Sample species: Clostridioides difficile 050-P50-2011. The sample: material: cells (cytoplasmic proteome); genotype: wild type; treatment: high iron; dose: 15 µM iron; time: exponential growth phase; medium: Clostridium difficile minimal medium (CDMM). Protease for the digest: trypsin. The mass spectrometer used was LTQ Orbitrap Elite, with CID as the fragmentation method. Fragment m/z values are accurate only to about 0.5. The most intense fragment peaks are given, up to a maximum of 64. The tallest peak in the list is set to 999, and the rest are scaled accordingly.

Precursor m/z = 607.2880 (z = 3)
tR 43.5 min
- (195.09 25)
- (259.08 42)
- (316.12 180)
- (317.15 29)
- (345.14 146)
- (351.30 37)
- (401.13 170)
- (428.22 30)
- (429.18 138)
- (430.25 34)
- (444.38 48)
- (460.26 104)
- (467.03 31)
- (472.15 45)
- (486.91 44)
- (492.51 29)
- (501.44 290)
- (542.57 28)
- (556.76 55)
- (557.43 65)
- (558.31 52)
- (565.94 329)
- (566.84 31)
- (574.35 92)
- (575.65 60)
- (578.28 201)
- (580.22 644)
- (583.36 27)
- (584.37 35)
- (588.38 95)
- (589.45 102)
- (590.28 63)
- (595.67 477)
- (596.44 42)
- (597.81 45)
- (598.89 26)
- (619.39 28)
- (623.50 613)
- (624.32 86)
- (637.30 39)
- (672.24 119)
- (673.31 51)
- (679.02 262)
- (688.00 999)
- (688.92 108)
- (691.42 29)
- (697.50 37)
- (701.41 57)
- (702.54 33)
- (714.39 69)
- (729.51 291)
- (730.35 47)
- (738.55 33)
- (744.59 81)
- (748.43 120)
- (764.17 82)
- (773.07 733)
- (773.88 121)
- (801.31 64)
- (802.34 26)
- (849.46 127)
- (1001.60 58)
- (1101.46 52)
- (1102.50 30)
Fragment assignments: y12^2 = 688.00 | y14^2 = 773.07 | y11^2 = 623.50 | y10^2 = 565.94 | b13-H2O^2 = 729.51 | y9^2 = 501.44 | y12-H2O^2 = 679.02 | b3-NH3 = 316.12 | y3 = 345.14 | b4-NH3 = 429.18 | y4 = 460.26 | y5 = 588.38 | y13^2 = 744.59 | b7-H2O = 801.31 | y9 = 1001.60 | y6 = 701.41 | b10-H2O = 1101.46 | y8^2 = 444.38 | b2-NH3 = 259.08 | y6^2 = 351.30 | b4-NH3 M+1 = 430.25 | y6 M+1 = 702.54 | b13^2 = 738.55 | b10-H2O M+1 = 1102.50 | b4-H2O = 428.22
Candidates, best first:
1. QM[Oxidation]GLEDENGEIKDLGR	very strong, 99%
Precursor error: +0.2 ppm
Intensity explained: 58%
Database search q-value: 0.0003
Organism: Clostridioides difficile
Observed mass: 1818.842 Da
Order not fixed by the main ion series: Q1-M2, G9-E10, L14-R16